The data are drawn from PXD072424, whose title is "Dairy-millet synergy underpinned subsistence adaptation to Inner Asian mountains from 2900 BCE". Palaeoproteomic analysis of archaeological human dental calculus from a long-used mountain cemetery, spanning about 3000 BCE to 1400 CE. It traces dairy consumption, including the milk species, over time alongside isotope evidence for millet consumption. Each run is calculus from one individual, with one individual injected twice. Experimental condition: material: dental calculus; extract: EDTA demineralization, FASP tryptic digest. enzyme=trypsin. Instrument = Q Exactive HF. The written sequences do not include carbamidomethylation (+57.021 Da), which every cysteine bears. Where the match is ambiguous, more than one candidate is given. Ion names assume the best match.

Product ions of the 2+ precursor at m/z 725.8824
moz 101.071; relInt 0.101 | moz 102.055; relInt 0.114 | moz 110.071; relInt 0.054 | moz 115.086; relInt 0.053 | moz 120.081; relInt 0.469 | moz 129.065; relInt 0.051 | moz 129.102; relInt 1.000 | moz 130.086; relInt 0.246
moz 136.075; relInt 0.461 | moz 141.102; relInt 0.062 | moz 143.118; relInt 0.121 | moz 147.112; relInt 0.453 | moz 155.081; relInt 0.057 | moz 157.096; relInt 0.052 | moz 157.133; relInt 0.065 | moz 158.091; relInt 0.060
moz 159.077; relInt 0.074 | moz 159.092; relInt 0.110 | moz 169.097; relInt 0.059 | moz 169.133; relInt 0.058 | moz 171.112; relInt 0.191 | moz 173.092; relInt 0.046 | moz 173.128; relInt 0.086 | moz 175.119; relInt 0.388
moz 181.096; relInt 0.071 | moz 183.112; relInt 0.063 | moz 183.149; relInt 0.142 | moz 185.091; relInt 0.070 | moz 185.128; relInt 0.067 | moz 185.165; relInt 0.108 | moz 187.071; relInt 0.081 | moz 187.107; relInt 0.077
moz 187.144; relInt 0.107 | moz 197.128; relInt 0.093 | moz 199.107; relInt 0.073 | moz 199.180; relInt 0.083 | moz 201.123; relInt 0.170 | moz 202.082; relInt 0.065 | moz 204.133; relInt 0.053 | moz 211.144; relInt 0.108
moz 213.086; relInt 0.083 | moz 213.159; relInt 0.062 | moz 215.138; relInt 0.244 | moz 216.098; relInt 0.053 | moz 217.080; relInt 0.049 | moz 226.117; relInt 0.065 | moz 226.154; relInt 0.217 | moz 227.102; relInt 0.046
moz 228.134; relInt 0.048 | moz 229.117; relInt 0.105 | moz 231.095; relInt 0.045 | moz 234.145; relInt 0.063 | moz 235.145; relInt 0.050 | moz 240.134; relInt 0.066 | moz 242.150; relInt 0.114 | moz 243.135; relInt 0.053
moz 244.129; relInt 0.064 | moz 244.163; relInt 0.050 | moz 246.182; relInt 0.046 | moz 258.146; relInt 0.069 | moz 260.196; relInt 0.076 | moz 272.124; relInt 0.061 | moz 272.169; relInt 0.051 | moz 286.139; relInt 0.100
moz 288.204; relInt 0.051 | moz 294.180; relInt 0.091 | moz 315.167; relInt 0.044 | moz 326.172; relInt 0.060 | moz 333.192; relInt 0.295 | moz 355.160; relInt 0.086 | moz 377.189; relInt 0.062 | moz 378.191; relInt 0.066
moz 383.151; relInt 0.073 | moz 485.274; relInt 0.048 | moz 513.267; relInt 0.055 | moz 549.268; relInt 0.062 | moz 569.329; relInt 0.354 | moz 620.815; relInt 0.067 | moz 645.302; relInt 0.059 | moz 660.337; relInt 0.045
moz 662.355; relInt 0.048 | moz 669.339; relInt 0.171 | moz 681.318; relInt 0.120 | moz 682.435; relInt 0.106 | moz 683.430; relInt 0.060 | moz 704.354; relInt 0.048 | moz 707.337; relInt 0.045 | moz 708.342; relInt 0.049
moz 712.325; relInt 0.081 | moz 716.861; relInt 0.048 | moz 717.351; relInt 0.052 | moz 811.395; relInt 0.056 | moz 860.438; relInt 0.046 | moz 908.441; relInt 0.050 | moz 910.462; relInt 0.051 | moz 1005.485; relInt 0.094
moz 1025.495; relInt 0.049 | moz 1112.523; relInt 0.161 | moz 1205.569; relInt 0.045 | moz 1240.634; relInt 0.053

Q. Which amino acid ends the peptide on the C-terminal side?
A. The residue is lysine (K).

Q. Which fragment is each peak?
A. 147.112 y1 +K | 333.192 y2 +W | 549.268 y4 +TD | 712.325 y5 +Y | 811.395 y6 +V | 910.462 y7 +V | 1025.495 y8 +D | 1112.523 y9 +S | 1240.634 y10 +K | 620.815 y10^2+ | 669.339 y11^2+ +P | 211.144 b2 +IP | 129.102 y1-H2O | 130.086 y1-NH3 | 660.337 y11-H2O^2+ | 183.149 a2 | 136.075 Y immonium | 159.092 W immonium

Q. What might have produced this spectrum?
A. IPKSDVVYTDWK (prob. 99%)

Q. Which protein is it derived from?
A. Alpha-1-acid glycoprotein 1 (ORM1, P02763), residues 168 to 179.

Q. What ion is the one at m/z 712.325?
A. Peak m/z 712.325 -> y5: the last 5 residues (YTDWK), charge 1+.

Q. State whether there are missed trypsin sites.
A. Total missed: 1 (after K3).

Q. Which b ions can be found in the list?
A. b2.